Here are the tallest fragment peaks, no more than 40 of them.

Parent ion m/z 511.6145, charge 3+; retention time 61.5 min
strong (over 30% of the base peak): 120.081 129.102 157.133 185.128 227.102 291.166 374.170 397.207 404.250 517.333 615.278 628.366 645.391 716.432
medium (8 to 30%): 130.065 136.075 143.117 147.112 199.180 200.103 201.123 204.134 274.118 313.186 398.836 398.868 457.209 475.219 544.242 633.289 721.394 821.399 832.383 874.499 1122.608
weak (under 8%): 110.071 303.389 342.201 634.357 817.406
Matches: {"LAPEFTSAAQIISGK": 0.99}
Modifications: none; Chemical formula: C69H113N17O22; Mass error: -1.9 ppm; Explained intensity: 76%; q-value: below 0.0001
Peak assignments:
* 120.081 = imm(F)
* 129.102 = y1-H2O
* 147.112 = y1
* 157.133 = a2
* 185.128 = b2
* 200.103 = internal AQ
* 201.123 = internal IS
* 204.134 = y2
* 227.102 = internal PE
* 291.166 = y3
* 313.186 = internal AQI
* 374.170 = internal PEF
* 404.250 = y4
* 475.219 = internal PEFT
* 517.333 = y5
* 628.366 = y6-NH3
* 633.289 = internal PEFTSA
* 645.391 = y6
* 716.432 = y7
* 817.406 = b8
* 874.499 = y9
* 1122.608 = y11

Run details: Sample source (organism): Schistosoma mansoni. Sample details: material: esophageal fragment of adult worm; time: adult, 45 days after mouse infection. Proteins were proteolysed with trypsin. For these measurements the instrument was Q Exactive HF.